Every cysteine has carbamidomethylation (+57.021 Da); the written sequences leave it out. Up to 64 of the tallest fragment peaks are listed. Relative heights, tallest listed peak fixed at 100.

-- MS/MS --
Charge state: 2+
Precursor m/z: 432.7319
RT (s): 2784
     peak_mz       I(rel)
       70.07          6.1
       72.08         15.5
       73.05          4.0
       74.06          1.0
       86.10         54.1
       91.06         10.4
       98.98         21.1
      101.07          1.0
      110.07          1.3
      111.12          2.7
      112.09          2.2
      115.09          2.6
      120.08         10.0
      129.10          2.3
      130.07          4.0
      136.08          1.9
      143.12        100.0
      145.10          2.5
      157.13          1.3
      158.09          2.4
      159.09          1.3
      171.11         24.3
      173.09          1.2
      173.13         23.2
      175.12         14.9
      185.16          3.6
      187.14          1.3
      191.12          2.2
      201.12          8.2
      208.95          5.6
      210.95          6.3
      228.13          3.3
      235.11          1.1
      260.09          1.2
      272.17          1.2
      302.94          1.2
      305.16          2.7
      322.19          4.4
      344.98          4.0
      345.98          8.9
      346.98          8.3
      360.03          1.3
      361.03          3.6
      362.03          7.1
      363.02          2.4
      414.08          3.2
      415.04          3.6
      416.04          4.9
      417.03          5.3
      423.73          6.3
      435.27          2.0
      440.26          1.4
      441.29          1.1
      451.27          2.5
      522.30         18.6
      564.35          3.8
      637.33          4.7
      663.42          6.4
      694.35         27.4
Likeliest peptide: GLGDSLFR
Est. probability: 99%
Alternatives: none
Molecular formula: C38H61N11O12
Precursor mass error: -1.0 ppm
Share of listed intensity explained: 65%
Bond coverage: 6 of 7
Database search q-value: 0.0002
From protein: Bacteriophytochrome (Phytochrome-like protein) (FRAAL5334, Q0REY5)
Protein's organism: Frankia alni
Residues the ladder does not order: G1-L2
Peaks accounted for: immonium L/I 86.10 | immonium R-NH3 112.09 | immonium F 120.08 | a2 143.12 | y1-NH3 158.09 | b2 171.11 | int. SL-CO 173.13 | y1 175.12 | int. SL 201.12 | b3 228.13 | int. GDS 260.09 | y2-NH3 305.16 | y2 322.19 | parent-H2O²⁺ 423.73 | y3 435.27 | y4 522.30 | y5 637.33 | y6 694.35

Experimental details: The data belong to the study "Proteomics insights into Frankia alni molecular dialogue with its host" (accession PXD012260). Taxon: Frankia alni ACN14a. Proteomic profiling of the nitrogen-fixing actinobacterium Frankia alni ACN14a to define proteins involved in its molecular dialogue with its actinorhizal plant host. The sample: strain: ACN14a. Protein cleavage by trypsin. Instrument: Q Exactive.